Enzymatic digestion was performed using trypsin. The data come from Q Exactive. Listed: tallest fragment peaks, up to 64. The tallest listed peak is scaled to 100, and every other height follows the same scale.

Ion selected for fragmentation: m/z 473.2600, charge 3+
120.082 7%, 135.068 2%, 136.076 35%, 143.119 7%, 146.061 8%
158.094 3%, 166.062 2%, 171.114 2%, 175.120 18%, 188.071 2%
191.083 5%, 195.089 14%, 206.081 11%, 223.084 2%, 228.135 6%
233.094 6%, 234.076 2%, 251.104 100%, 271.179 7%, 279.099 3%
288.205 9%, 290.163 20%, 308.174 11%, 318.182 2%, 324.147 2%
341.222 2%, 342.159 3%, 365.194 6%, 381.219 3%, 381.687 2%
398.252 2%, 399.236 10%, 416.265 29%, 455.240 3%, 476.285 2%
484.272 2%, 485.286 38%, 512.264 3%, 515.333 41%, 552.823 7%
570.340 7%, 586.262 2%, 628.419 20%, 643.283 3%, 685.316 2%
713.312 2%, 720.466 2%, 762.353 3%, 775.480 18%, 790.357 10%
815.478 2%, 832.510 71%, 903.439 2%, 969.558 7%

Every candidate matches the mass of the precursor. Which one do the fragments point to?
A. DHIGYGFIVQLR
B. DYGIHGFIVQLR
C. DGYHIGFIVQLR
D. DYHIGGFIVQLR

Answer: B
b and y ions matched to peaks: 11 for A, 15 for B, 11 for C and 13 for D.

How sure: 99%
Explained peaks: 120.08 is imm. F, 136.08 is imm. Y, 143.12 is internal-GI-CO, 158.09 is y1-NH3, 171.11 is internal-GI, 175.12 is y1, 195.09 is internal-HG, 228.14 is internal-VQ, 251.10 is a2, 271.18 is y2-NH3, 279.10 is b2, 288.21 is y2, 308.17 is internal-GIH, 318.18 is internal-GFI, 341.22 is internal-IVQ, 342.16 is internal-HGF, 365.19 is internal-GIHG, 398.25 is y3-H2O, 399.24 is y3-NH3, 416.27 is y3, 455.24 is internal-IHGF, 485.29 is y8^2+, 515.33 is y4, 570.34 is y10^2+, 586.26 is b5, 628.42 is y5, 643.28 is b6, 775.48 is y6, 790.36 is b7, 815.48 is y7-NH3, 832.51 is y7, 903.44 is b8, 969.56 is y8